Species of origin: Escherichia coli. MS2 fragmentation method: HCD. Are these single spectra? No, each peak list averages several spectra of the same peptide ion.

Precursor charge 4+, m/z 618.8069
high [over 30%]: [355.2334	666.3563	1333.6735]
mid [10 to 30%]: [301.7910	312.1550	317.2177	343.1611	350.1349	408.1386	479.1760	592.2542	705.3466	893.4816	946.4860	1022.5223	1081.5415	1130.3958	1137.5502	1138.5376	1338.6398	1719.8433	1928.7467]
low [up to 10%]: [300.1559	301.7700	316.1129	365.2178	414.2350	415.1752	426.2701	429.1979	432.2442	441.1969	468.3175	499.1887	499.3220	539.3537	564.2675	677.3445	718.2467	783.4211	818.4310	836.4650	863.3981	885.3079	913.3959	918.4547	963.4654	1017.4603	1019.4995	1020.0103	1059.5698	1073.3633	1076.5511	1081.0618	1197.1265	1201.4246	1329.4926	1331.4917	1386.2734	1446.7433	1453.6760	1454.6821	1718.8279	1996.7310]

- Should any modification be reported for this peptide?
  Affirmative: phosphorylation on Y8.

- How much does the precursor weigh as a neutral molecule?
  A neutral mass of 2471.198 Da follows from (m/z − 1.00728) × 4.

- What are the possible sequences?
  LQILADEY[+79.9663]LPVDEGGIPHDGLK
How sure: very strong, 99%

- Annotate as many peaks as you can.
  m/z 317.2177: y3
m/z 432.2442: y4
m/z 666.3563: y6
m/z 836.4650: y8
m/z 893.4816: y9
m/z 1022.5223: y10
m/z 1137.5502: y11
m/z 1333.6735: y13
m/z 1446.7433: y14
m/z 355.2334: b3
m/z 468.3175: b4
m/z 539.3537: b5
m/z 783.4211: b7
m/z 414.2350: y4-H2O
m/z 300.1559: internal-LAD
m/z 312.1550: internal-PVD
m/z 316.1129: internal-ADE
m/z 426.2701: internal-QILA
m/z 429.1979: internal-LADE
m/z 441.1969: internal-PVDE
m/z 1138.5376: y11 13C

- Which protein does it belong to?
  Aldose 1-epimerase (galM, P0A9C3), residues 192 to 213.

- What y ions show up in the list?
  y3, y4, y6, y8, y9, y10, y11, y13 and y14.